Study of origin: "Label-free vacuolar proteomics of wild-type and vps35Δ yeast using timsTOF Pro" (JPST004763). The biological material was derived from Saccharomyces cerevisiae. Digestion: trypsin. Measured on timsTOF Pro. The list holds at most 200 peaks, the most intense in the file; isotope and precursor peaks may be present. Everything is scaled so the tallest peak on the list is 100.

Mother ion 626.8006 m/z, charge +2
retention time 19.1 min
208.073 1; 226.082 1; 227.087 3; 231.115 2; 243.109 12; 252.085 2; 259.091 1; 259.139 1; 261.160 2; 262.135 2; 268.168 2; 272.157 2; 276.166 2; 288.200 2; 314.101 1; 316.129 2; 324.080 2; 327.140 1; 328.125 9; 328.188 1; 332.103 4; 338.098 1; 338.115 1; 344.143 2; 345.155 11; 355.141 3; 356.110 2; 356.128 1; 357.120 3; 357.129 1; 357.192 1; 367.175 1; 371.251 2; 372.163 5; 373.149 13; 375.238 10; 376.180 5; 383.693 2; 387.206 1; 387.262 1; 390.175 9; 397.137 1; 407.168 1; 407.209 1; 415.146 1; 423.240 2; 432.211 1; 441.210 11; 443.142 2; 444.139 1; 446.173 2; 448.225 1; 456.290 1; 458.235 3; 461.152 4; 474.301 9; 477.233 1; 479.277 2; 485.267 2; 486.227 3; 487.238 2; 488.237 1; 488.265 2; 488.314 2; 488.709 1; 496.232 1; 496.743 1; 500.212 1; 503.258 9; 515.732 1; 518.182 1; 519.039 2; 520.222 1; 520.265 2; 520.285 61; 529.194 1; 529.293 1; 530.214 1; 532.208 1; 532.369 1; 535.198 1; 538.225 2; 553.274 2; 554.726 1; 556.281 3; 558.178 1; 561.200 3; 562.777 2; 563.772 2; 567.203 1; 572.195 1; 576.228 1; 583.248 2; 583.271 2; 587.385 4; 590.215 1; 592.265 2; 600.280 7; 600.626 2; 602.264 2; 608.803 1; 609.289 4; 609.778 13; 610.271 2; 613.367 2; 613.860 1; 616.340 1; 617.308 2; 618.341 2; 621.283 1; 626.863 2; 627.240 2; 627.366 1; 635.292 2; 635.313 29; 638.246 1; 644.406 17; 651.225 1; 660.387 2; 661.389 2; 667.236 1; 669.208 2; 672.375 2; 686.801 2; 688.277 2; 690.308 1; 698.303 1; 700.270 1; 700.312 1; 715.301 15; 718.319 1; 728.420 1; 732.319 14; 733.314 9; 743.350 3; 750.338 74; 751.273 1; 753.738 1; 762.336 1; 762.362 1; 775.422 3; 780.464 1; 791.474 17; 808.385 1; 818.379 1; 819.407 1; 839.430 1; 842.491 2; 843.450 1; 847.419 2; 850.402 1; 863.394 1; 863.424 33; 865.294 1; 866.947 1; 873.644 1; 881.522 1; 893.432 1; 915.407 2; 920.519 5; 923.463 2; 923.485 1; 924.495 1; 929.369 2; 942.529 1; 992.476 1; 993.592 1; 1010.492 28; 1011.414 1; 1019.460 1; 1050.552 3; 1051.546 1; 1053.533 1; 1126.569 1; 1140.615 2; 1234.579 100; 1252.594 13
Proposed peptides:
1. QNFLDDPFTR: 99%
Modified residues: none
Elemental formula: C56H81N15O18
Monoisotopic mass: 1251.5884 Da
Precursor error: -1.4 ppm
Cleavages seen: 8 of 9
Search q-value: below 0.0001
Protein match: Choline-phosphate cytidylyltransferase (PCT1, P13259)
Protein positions: 330-339
Species: Saccharomyces cerevisiae
Annotated peaks: {"226.082": "b2-NH3", "243.109": "b2", "259.139": "y2-NH3", "261.160": "internal FL", "276.166": "y2", "344.143": "internal LDD", "372.163": "b3-H2O", "373.149": "b3-NH3", "390.175": "b3", "423.240": "y3", "432.211": "y7++", "486.227": "b4-NH3", "496.743": "y8-H2O++", "503.258": "b4", "520.285": "y4", "562.777": "y9++", "600.280": "b5-H2O", "617.308": "y5-H2O", "635.313": "y5", "715.301": "b6-H2O", "732.319": "y6-H2O", "750.338": "y6", "863.424": "y7", "992.476": "y8-H2O", "1010.492": "y8", "1252.594": "precursor"}